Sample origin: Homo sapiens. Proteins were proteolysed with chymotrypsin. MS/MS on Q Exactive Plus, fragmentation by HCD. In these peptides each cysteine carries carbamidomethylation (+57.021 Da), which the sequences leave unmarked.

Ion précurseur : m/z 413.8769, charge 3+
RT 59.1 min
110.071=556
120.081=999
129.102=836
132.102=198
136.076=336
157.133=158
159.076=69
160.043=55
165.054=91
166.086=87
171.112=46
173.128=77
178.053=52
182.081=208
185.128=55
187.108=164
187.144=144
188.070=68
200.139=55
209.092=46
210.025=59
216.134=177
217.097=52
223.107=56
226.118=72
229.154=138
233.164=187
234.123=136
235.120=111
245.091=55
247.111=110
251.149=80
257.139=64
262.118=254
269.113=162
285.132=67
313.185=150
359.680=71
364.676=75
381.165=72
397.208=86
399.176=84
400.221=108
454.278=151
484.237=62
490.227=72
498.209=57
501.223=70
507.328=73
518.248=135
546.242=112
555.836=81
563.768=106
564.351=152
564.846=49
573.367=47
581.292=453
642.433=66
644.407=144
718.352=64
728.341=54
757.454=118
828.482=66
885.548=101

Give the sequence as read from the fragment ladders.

For the precursor at m/z 413.8769 in charge state 3+, the neutral mass is 1238.609 Da.

y series, C-terminal residue first, counted from water plus a proton (19.018):
y1 182.081: +163.063 = Y
y2 269.113: +87.032 = S
y3 397.208: +128.095 = K
y4 484.237: +87.029 = S
y5 581.292: +97.055 = P
y6 718.352: +137.060 = H
Going from the last y ion to the whole peptide (MH+): 521.26 = a gap, left open

Combined: [gap 521.26]HPSKSY. These steps give only the mass of each gap.

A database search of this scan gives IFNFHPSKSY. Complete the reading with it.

521.26 = IFNF (calculated 521.264)
Total: 1238.608 Da calculated, 1238.609 Da from the precursor.

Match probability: 99%
Marked peaks:
y1	182.081
y2	269.113
y3	397.208
y4	484.237
y5	581.292
y6	718.352
y6²⁺	359.680
y9²⁺	563.768
a2	233.164
int. PSK	313.185
int. NFH	399.176
int. PSKS	400.221
int. FNFH	546.242
immonium H	110.071
immonium F	120.081
immonium Y	136.076